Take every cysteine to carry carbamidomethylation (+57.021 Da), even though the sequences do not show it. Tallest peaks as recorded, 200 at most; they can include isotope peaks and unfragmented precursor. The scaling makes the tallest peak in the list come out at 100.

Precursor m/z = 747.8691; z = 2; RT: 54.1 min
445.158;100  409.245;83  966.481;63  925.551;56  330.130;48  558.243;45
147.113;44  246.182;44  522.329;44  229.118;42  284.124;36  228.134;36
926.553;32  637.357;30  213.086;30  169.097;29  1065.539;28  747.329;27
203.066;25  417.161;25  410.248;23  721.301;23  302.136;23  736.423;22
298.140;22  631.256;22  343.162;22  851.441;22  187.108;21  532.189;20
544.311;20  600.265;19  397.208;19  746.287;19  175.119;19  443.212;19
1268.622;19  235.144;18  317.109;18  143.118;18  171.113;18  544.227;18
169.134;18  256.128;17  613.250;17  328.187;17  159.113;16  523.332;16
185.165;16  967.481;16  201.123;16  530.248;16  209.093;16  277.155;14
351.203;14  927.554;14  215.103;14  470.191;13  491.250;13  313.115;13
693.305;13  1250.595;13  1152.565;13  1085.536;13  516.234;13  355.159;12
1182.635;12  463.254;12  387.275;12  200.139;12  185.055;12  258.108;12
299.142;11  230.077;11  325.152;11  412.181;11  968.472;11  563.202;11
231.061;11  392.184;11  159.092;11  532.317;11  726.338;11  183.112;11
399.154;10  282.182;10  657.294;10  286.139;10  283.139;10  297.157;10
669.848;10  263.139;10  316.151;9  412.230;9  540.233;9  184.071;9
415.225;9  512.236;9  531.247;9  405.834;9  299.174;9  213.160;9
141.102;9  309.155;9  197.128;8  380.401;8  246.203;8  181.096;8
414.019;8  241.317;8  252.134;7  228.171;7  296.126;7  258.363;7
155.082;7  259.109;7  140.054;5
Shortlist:
#1 GGIDSVDDVDIYVK	0.99
Molecular formula: C65H103N15O25 | Calculated monoisotopic mass: 1493.7250 Da | Share of listed intensity explained: 40% | Cleavages seen: 10 of 13 | Source protein: Eukaryotic translation initiation factor 5 (MMYC01_203137, A0A175W7M9) | Protein's organism: Madurella mycetomatis | Observed mass: 1493.724 Da | Order not shown by the fragments: G1-I3
Fragment annotation: y1 = 147.11, a3 = 200.14, b3 = 228.13, y2-18 = 228.17, y2 = 246.18, DSV-18 internal = 284.12, GID internal = 286.14, IDS-18 internal = 298.14, DSV internal = 302.14, IDS internal = 316.15, b4-18 = 325.15, VDI internal = 328.19, VDD internal = 330.13, b4 = 343.16, DIY internal = 392.18, y3 = 409.25, y3 iso1 = 410.25, b5-18 = 412.18, DSVD internal = 417.16, DVDI internal = 443.21, DDVD internal = 445.16, VDIY internal = 491.25, y4 = 522.33, y4 iso1 = 523.33, y5 = 637.36, y6 = 736.42, y8 = 966.48, y8 iso1 = 967.48, y9 = 1065.54, y11-17 = 1250.60

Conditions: Taxonomy: Madurella mycetomatis. Proteins were cut into peptides with trypsin. Spectra were acquired by HCD fragmentation; the instrument was Q Exactive.